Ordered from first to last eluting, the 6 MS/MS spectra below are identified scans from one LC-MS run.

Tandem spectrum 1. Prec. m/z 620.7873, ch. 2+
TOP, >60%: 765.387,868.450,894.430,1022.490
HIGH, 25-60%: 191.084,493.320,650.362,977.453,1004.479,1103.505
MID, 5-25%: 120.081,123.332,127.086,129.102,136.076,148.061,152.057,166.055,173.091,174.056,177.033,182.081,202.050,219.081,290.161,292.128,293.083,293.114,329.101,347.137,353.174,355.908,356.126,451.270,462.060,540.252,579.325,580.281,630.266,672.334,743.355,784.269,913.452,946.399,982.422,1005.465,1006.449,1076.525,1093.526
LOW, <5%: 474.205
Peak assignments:
- 182.081: y(1) +Y
- 451.270: y(3) +RL
- 579.325: y(4) +Q
- 650.362: y(5) +A
- 765.387: y(6) +D
- 894.430: y(7) +E
- 1022.490: y(8) +Q
- 1093.526: y(9) +A
- 219.081: b(2) +M[Oxidation]A
- 347.137: b(3) +Q
- 946.399: b(8)
- 1004.479: y(8)-H2O
- 1005.465: y(8)-NH3
- 191.084: a(2)
- 136.076: Imm-Y
Match: M[Oxidation]AQEDAQRLY (0.99)
Elemental formula: C51H81N15O19S
Theoretical neutral mass: 1239.5554 Da
Organism: Homo sapiens
Neutral mass: 1239.560 Da

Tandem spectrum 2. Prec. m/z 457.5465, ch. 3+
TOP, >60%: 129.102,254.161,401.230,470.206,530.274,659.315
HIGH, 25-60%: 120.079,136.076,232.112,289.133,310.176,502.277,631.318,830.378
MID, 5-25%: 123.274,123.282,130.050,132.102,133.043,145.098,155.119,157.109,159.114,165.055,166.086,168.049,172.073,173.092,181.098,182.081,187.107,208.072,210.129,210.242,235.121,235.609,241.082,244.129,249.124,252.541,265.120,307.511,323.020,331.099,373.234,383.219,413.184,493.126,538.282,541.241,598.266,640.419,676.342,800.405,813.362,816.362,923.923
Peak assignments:
- 470.206: y(4)
- 235.609: y(4)++
- 541.241: y(5) +A
- 598.266: y(6) +G
- 254.161: b(2) +RP
- 401.230: b(3) +F
- 530.274: b(4) +E
- 659.315: b(5) +E
- 830.378: b(7) +NG
- 383.219: b(3)-H2O
- 373.234: a(3)
- 502.277: a(4)
- 631.318: a(5)
- 172.073: int(NG)
- 232.112: int(CK)
- 120.079: Imm-F
- 136.076: Imm-Y
Match: RPFEENGACKYG (0.99)
Elemental formula: C59H87N17O19S
Theoretical neutral mass: 1369.6085 Da
Organism: Homo sapiens
Neutral mass: 1369.618 Da

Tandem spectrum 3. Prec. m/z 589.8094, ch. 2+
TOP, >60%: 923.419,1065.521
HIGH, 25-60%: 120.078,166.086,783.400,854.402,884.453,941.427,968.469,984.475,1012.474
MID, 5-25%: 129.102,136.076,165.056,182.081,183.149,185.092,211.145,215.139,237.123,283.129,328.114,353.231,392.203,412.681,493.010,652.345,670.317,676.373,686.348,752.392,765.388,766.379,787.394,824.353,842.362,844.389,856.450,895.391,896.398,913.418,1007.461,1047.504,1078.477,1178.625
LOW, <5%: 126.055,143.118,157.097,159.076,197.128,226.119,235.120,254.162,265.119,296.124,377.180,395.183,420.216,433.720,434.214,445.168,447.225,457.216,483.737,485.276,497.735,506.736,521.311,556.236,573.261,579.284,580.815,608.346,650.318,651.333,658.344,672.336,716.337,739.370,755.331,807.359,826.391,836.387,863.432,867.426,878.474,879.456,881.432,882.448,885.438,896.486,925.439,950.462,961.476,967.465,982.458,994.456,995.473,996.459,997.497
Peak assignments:
- 182.081: y(1) +Y
- 283.129: y(2) +T
- 752.392: y(6)
- 881.432: y(7) +E
- 968.469: y(8) +S
- 1065.521: y(9) +P
- 211.145: b(2) +IP
- 783.400: b(7)
- 392.203: b(7)++
- 896.486: b(8) +L
- 265.119: y(2)-H2O
- 863.432: y(7)-H2O
- 950.462: y(8)-H2O
- 1047.504: y(9)-H2O
- 765.388: b(7)-H2O
- 766.379: b(7)-NH3
- 878.474: b(8)-H2O
- 879.456: b(8)-NH3
- 183.149: a(2)
- 445.168: int(SENN)
- 670.317: int(PSENNK)
- 136.076: Imm-Y
Match: IPSENNKLTY (0.98)
Elemental formula: C52H83N13O18
Theoretical neutral mass: 1177.5979 Da
Organism: Homo sapiens
Neutral mass: 1177.604 Da

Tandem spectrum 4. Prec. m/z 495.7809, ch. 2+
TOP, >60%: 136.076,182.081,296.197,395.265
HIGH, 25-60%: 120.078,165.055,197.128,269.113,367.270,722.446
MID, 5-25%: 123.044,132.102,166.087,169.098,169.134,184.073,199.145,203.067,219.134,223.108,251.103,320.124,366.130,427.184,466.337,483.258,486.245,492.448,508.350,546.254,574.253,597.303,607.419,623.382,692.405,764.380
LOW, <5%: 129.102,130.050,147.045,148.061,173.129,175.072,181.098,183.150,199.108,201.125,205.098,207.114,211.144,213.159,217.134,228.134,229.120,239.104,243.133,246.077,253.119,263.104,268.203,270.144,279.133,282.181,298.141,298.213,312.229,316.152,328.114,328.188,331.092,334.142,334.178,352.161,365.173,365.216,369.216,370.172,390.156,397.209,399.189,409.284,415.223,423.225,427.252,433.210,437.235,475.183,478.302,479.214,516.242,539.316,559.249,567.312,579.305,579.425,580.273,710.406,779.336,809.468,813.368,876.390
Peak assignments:
- 182.081: y(1) +Y
- 269.113: y(2) +S
- 197.128: b(2) +VP
- 296.197: b(3) +V
- 395.265: b(4) +V
- 607.419: b(6) +VI
- 722.446: b(7) +D
- 251.103: y(2)-H2O
- 366.130: y(3)-H2O
- 479.214: y(4)-H2O
- 169.134: a(2)
- 268.203: a(3)
- 367.270: a(4)
- 579.425: a(6)
- 175.072: int(DS-CO)
- 199.145: int(VV)
- 201.125: int(ID-CO)
- 203.067: int(DS)
- 213.159: int(VI)
- 229.120: int(ID)
- 298.141: int(IDS-H2O)
- 298.213: int(VVV)
- 312.229: int(VVI)
- 316.152: int(IDS)
- 328.188: int(VID)
- 427.252: int(VVID)
- 508.350: int(PVVVI)
- 136.076: Imm-Y
Match: VPVVVIDSY (0.99)
Elemental formula: C47H75N9O14
Theoretical neutral mass: 989.5433 Da
Organism: Homo sapiens
Neutral mass: 989.547 Da

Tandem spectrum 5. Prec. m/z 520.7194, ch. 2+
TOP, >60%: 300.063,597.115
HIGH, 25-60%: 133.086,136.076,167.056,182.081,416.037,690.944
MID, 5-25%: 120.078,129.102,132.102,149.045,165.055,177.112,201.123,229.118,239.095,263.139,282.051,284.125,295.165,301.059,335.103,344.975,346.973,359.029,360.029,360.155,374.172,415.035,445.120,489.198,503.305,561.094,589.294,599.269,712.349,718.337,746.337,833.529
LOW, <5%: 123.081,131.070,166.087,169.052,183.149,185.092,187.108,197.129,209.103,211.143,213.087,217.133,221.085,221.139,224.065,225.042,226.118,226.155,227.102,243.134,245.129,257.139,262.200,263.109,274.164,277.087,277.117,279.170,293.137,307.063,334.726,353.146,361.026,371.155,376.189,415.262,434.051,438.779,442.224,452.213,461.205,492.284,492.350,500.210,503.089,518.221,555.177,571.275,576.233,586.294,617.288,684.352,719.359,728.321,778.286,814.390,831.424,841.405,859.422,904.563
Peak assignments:
- 166.087: y(1) +F
- 263.139: y(2) +P
- 213.087: b(2) +DP
- 360.155: b(3) +F
- 489.198: b(4) +E
- 576.233: b(5) +S
- 778.286: b(7) +SD
- 185.092: a(2)
- 461.205: a(4)
Match: DPFESSDPF (0.90)
Elemental formula: C47H61N9O18
Theoretical neutral mass: 1039.4135 Da
Organism: Homo sapiens
Neutral mass: 1039.424 Da
Likely co-fragmented peptide: FPEGSVELY (2+), giving y(1) 182.081, b(2) 245.129, y(2) 295.165, b(3) 374.172, b(5) 518.221, b(6) 617.288, b(7) 746.337, b(8) 859.422

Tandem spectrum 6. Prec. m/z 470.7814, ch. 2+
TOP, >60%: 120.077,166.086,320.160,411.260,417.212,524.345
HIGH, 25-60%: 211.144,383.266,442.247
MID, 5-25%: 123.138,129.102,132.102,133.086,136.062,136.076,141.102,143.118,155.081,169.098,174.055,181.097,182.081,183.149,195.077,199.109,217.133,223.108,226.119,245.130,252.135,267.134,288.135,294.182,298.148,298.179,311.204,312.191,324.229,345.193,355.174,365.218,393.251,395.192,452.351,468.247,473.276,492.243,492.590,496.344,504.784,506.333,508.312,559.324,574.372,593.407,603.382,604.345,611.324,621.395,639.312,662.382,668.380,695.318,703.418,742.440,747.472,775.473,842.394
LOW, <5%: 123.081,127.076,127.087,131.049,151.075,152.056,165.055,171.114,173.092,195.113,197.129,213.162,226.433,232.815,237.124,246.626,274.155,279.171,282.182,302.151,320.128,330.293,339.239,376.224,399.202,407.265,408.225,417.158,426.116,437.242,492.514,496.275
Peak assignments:
- 166.086: y(1) +F
- 223.108: y(2) +G
- 320.160: y(3) +P
- 417.212: y(4) +P
- 211.144: b(2) +LP
- 312.191: b(3) +T
- 411.260: b(4) +V
- 524.345: b(5) +L
- 621.395: b(6) +P
- 775.473: b(8) +PG
- 302.151: y(3)-H2O
- 399.202: y(4)-H2O
- 294.182: b(3)-H2O
- 393.251: b(4)-H2O
- 506.333: b(5)-H2O
- 603.382: b(6)-H2O
- 183.149: a(2)
- 383.266: a(4)
- 747.472: a(8)
- 252.135: int(PPG)
- 365.218: int(LPPG)
- 407.265: int(VLPP)
- 508.312: int(PTVLP)
Match: LPTVLPPGF (0.98)
Elemental formula: C47H73N9O11
Theoretical neutral mass: 939.5430 Da
Organism: Homo sapiens
Neutral mass: 939.548 Da

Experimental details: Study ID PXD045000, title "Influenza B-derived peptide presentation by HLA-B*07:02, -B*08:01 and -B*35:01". The sample comes from Homo sapiens. Cryomilled cell lysis, HLA-I immunoaffinity purification with W6/32, acid elution, RP-HPLC fractionation pooled into 9 pools, iRT peptides spiked; DDA LC-MS/MS on Q Exactive Plus. The sample: strain: C1R.B*35:01; material: B-lymphoblastoid cells; genotype: transfected with HLA-B*35:01; treatment: uninfected; extract: HLA class I peptides immunopurified with W6/32 antibody; fraction: pool 2. The peptides went into the measurement without being digested by a protease.